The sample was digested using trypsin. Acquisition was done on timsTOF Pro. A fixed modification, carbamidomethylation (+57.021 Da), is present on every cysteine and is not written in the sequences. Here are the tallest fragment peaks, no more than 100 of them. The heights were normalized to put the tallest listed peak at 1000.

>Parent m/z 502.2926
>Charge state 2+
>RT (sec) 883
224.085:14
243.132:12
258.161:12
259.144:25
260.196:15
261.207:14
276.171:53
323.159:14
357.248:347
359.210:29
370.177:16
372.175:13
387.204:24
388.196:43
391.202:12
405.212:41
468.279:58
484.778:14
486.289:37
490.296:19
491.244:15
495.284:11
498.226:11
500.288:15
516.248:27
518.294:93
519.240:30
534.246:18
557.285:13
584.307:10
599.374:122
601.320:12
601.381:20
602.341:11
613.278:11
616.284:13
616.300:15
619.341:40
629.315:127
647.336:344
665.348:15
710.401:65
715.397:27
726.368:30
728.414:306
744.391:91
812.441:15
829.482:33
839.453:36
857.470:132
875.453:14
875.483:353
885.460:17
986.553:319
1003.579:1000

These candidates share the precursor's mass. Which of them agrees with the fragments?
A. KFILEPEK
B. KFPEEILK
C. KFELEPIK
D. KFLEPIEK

C, KFELEPIK. Number of matched b and y ions: 4 for A, 6 for B, 12 for C and 6 for D.

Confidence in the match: 99%
Ion assignments:
260.20 y2
357.25 y3
486.29 y4
599.37 y5
728.41 y6
875.48 y7
276.17 b2
405.21 b3
518.29 b4
647.34 b5
744.39 b6
857.47 b7
468.28 y4-H2O
710.40 y6-H2O
258.16 b2-H2O
259.14 b2-NH3
387.20 b3-H2O
500.29 b4-H2O
839.45 b7-H2O
619.34 a5
829.48 a7
1003.58 precursor
243.13 int. EL
372.18 int. ELE
519.24 int. FELE